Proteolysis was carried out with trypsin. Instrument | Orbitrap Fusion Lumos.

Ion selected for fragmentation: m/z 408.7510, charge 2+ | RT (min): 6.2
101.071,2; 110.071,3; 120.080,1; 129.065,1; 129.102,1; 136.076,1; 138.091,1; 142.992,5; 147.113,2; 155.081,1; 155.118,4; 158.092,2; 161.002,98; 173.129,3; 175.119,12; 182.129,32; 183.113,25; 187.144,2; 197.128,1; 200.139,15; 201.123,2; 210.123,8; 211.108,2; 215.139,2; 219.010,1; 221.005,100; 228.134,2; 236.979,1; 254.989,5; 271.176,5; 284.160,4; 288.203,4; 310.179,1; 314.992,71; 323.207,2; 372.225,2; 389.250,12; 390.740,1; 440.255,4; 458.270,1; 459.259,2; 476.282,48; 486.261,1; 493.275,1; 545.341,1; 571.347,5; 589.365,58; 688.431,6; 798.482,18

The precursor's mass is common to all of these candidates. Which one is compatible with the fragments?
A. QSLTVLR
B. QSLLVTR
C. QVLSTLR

Best fit: C
In terms of matched b and y ions, the counts are 3 for A, 2 for B and 7 for C.

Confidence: near certain
Fragment assignments:
175.119	y1
288.203	y2
389.250	y3
476.282	y4
589.365	y5
688.431	y6
228.134	b2
158.092	y1-NH3
271.176	y2-NH3
372.225	y3-NH3
458.270	y4-H2O
459.259	y4-NH3
210.123	b2-H2O
211.108	b2-NH3
323.207	b3-H2O
101.071	a1
200.139	a2